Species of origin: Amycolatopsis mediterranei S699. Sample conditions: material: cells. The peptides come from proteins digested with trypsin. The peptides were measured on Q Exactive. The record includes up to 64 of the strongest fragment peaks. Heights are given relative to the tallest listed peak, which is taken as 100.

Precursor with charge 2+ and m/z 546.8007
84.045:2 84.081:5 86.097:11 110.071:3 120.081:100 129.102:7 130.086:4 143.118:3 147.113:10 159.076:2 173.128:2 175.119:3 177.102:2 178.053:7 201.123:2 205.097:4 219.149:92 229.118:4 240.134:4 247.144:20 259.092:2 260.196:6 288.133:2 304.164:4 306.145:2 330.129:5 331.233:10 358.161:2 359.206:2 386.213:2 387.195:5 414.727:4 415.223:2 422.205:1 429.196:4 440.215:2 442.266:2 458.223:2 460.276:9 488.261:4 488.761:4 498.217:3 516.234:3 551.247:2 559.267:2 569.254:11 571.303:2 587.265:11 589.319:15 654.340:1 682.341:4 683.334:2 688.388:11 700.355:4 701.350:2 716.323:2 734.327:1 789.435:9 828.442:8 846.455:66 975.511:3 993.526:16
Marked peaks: y1 +K 147.11, y2 +I 260.20, y3 +A 331.23, y4 +E 460.28, y5 +E 589.32, y6 +V 688.39, y7 +T 789.44, y8 +G 846.46, y9 +F 993.53, b2 +VF 247.14, b3 +G 304.16, y1-H2O 129.10, y1-NH3 130.09, y4-H2O 442.27, y5-H2O 571.30, y7-H2O++ 386.21, y8-H2O 828.44, y8-H2O++ 414.73, y8-NH3++ 415.22, y9-H2O 975.51, y9-H2O++ 488.26, a2 219.15, GT internal 159.08, TV-CO internal 173.13, FG-CO internal 177.10, TV internal 201.12, FG internal 205.10, VE internal 229.12, EE internal 259.09, FGT-H2O internal 288.13, FGT internal 306.15, EEA internal 330.13, VEE internal 358.16, VEEA internal 429.20, E-H2O immonium 84.05, K-NH3 immonium 84.08, L/I immonium 86.10, F immonium 120.08, y9-H2O++ M+1 488.76
Peptide: VFGTVEEAIK
Match confidence: 99%
Modifications: none; Matched intensity: 86%; Cleavages seen: 9 of 9; Observed mass: 1091.587 Da; Order not fixed by the main ion series: none